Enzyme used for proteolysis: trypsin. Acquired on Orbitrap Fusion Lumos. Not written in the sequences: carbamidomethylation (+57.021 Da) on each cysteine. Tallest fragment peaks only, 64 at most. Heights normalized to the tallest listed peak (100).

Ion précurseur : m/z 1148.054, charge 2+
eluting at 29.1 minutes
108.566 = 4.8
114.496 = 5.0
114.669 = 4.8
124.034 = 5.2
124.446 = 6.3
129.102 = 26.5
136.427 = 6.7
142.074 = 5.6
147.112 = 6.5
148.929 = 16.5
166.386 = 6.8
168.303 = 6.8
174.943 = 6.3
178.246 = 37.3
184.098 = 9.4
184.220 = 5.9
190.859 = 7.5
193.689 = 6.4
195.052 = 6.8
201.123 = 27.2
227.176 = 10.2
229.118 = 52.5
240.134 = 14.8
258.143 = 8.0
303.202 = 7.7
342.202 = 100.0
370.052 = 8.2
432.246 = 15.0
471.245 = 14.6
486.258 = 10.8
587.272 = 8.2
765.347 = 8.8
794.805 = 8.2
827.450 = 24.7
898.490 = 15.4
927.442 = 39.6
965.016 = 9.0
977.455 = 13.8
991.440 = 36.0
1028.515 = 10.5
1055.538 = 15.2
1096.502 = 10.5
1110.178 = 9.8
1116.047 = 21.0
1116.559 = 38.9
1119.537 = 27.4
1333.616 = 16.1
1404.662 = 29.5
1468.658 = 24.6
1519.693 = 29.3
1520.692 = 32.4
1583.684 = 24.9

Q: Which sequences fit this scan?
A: DIIIEKN[Deamidated]AYDKPEM[Oxidation]GEEGVK
Reliability: almost certain, 98%

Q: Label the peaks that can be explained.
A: y1 +K (147.112); y3 +GV (303.202); y4 +E (432.246); y7 +M[Oxidation]GE (765.347); y9 +PE (991.440); y10 +K (1119.537); y13 +AYD (1468.658); y14 +N[Deamidated] (1583.684); y17++ +IEK (977.455); b2 +DI (229.118); b3 +I (342.202); b7 (827.450); b8 +A (898.490); y1-H2O (129.102); y9-CH4SO (927.442); y10-CH4SO (1055.538); y13-CH4SO (1404.662); y14-CH4SO (1519.693); a2 (201.123); int(II) (227.176); int(EK-H2O) (240.134); int(EK) (258.143); int(IEKN[Deamidated]) (486.258); y14-CH4SO M+1 (1520.692)

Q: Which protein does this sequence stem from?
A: Fibronectin type-III domain-containing protein (CUB97_04805, A0A2M8M8V0), residues 317 to 336; it is shared, with other genes numbering 10.

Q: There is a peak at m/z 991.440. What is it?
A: m/z 991.440: y9, the last 9 residues (PEMGEEGVK), charge 1+.